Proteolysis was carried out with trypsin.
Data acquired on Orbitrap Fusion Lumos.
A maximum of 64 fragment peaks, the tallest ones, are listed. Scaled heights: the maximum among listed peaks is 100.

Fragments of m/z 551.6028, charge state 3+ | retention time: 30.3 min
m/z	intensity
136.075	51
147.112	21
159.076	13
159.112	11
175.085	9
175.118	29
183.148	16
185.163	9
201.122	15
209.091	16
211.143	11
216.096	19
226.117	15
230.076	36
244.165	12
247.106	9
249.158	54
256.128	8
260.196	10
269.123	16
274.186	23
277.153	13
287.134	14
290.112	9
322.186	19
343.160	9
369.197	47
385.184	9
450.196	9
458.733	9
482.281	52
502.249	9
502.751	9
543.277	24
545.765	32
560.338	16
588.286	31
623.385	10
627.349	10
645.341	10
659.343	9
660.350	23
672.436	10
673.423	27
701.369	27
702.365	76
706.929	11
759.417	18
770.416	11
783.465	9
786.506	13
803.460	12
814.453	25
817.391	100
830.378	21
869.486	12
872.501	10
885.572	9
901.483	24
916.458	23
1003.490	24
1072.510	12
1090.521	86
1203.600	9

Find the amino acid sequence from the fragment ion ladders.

The precursor is at m/z 551.6028, its charge is 3+, and its neutral mass is 1651.787 Da.

Starting from water plus a proton (19.018), the y series reads from the C-terminus:
y1 175.118: +156.100 = R
y3 369.197: +194.079 = a gap consistent with G + H
y4 482.281: +113.084 = L/I
y5 645.341: +163.060 = Y
y6 702.365: +57.024 = G
y7 817.391: +115.026 = D
y8 916.458: +99.067 = V
y9 1003.490: +87.032 = S
y10 1090.521: +87.031 = S
y11 1203.600: +113.079 = L/I
Spacing between the final y ion and MH+: 449.19 = residues not identified by this step

For the b series, read from the N-terminus and start from a proton (1.007):
b2 159.076: +158.069 = a gap consistent with A + S, or G + T
b3 287.134: +128.058 = Q
b4 450.196: +163.062 = Y

Partial sequence: [158.069 Da]QYLSSVDGYL[194.079 Da]R. Read L as L or I.

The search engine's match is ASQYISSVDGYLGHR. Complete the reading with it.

158.069: AS, 158.069 by calculation
194.079: GH, 194.080 by calculation
Total: 1651.795 Da calculated, 1651.787 Da from the precursor.

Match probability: 99%
Ions assigned: 136.075 immonium Y, 159.076 b2, 175.118 y1, 201.122 internal-IS, 216.096 internal-SQ, 249.158 internal-YI-28, 269.123 b3-18, 277.153 internal-YI, 287.134 b3, 369.197 y3, 450.196 b4, 458.733 y8^2+, 482.281 y4, 502.249 y9^2+, 502.751 y9^2+ isotope, 545.765 y10^2+, 645.341 y5, 702.365 y6, 817.391 y7, 916.458 y8, 1003.490 y9, 1072.510 y10-18, 1090.521 y10, 1203.600 y11